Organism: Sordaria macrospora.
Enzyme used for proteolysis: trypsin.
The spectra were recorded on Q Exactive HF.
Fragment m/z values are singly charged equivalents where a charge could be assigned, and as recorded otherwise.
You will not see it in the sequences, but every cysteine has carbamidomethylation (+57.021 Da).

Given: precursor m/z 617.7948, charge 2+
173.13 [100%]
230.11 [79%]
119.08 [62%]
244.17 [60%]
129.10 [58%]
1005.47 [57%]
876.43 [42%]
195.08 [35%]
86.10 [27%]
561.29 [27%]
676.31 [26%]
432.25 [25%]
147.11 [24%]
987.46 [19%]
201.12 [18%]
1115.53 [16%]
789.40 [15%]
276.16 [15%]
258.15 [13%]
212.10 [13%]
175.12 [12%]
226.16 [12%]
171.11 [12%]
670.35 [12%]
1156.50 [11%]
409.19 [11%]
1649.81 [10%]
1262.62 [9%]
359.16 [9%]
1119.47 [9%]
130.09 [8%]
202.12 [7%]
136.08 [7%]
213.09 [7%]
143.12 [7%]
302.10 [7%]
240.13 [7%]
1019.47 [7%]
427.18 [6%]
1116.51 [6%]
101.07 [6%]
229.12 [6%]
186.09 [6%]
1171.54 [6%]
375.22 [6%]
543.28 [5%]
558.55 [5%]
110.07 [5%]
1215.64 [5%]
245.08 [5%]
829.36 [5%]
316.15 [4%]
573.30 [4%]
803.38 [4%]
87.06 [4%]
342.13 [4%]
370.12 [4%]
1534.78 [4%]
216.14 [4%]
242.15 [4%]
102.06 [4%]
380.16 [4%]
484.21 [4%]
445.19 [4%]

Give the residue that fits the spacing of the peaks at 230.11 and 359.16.
The observed gap, 129.05, agrees with the residue mass of glutamate (E), 129.04.

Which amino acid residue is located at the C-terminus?
The residue is lysine (K).

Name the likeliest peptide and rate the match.
TQESLDEGVEK
Chance of being right: 0.99

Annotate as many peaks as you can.
Imm-L/I 86.10
Imm-Q 101.07
Imm-E 102.06
y1-H2O 129.10
y1-NH3 130.09
y1 147.11
internal-SL-CO 173.13
internal-SL 201.12
a2 202.12
b2-H2O 212.10
b2-NH3 213.09
internal-LD 229.12
b2 230.11
internal-DE 245.08
y2-H2O 258.15
y2 276.16
internal-DEG 302.10
internal-SLD 316.15
b3-NH3 342.13
b3 359.16
y3 375.22
y4 432.25
internal-ESLD 445.19
y5-H2O 543.28
y5 561.29
y6 676.31
y7 789.40
y8 876.43
y9-H2O 987.46
y9 1005.47
y10-H2O 1115.53
y10-NH3 1116.51

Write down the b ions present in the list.
b2 and b3.

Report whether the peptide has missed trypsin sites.
Missed sites: 0.